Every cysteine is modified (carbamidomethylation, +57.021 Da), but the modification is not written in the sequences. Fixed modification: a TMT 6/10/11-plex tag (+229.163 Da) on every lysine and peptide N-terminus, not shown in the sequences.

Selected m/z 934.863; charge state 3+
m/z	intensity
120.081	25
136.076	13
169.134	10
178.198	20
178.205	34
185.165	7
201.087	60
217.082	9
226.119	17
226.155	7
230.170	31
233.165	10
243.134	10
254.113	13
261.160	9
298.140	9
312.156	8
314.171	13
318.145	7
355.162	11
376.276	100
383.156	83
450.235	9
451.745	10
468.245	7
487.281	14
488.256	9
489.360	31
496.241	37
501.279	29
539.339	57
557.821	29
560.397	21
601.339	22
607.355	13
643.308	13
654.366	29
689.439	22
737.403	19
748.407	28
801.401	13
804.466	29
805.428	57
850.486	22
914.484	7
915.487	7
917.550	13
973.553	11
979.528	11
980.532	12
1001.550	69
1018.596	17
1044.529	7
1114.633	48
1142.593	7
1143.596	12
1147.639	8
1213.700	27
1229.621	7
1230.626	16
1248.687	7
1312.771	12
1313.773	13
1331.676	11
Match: EEIFGPVLVVLETETLDEAIK, 0.99
Mods: only the fixed ones; Theoretical neutral mass: 2801.5720 Da; Explained intensity: 53%; Cleavages seen: 17 of 20; Protein match: Methylmalonate-semialdehyde/malonate-semialdehyde dehydrogenase [acylating], mitochondrial (Aldh6a1, Q9EQ20); Residues: 416-436; Measured neutral mass: 2801.567 Da
Ions assigned:
376.28 y(1)
489.36 y(2)
560.40 y(3)
689.44 y(4)
804.47 y(5)
917.55 y(6)
1018.60 y(7)
1147.64 y(8)
1248.69 y(9)
488.26 b(2)
601.34 b(3)
748.41 b(4)
805.43 b(5)
1001.55 b(7)
1114.63 b(8)
1213.70 b(9)
1312.77 b(10)
737.40 y(11)-NH3++
973.55 a(7)
201.09 internal-EA
233.17 internal-IF-CO
243.13 internal-EI
261.16 internal-IF
314.17 internal-EAI
120.08 F immonium
230.17 whole tag
1313.77 b(10) M+1

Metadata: Organism of origin: Mus musculus. Recorded for this sample: run type: fraction series; material: liver; genotype: Hlcs floxed; time: 24 h fasted; tmt mix: eGFP-injected control and iCre-injected Hlcs liver knockout; fraction: 5. Enzyme used for proteolysis: trypsin. Instrument used: Orbitrap Fusion Lumos. Fragmentation used: HCD.